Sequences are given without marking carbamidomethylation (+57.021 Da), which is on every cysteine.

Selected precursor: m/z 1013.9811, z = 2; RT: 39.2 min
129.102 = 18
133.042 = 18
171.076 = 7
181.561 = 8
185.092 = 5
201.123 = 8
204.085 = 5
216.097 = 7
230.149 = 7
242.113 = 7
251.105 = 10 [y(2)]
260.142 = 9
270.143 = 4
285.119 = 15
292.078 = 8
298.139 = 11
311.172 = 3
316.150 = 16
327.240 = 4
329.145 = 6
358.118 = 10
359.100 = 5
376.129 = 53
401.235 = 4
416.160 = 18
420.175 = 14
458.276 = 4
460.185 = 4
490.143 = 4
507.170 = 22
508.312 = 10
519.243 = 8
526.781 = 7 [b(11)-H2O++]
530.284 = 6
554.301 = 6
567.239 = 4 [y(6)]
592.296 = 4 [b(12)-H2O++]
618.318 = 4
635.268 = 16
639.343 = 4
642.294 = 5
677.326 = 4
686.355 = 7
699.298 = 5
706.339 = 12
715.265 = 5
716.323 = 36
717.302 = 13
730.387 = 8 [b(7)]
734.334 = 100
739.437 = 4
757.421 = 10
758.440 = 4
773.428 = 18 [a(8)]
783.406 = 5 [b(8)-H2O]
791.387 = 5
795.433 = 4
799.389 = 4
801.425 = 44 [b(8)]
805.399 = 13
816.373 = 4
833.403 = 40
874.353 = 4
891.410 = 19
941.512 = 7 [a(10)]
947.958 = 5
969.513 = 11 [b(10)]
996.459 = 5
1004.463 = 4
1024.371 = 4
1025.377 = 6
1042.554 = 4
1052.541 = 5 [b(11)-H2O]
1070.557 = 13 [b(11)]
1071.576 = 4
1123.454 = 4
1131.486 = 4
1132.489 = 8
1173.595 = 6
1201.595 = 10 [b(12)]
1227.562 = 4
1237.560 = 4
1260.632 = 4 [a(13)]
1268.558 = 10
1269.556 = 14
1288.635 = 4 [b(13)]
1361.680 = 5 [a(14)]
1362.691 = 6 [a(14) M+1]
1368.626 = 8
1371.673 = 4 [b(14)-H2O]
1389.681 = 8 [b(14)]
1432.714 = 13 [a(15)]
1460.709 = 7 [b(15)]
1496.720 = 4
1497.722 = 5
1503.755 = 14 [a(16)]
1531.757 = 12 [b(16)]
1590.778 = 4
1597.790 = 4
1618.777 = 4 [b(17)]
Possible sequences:
* SVGRQTTAPATMSTAASGTTM: 0.99
Mods: none
Calculated mass: 2025.9459 Da
Precursor error: +0.8 ppm
Intensity explained: 23%
Bond coverage: 11 of 20
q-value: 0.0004
Source protein: Calcium/calmodulin-dependent protein kinase type II subunit beta (CAMK2B, Q13554)
Protein positions: 315-335
Protein's organism: Homo sapiens
Termini: one end was not made by the enzyme
Order not fixed by the main ion series: S1-T7, P9-A10, G18-T19, T20-M21

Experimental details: The analysed material came from Homo sapiens. The protease here was chymotrypsin. MS instrument: Orbitrap Eclipse | fragmentation: HCD.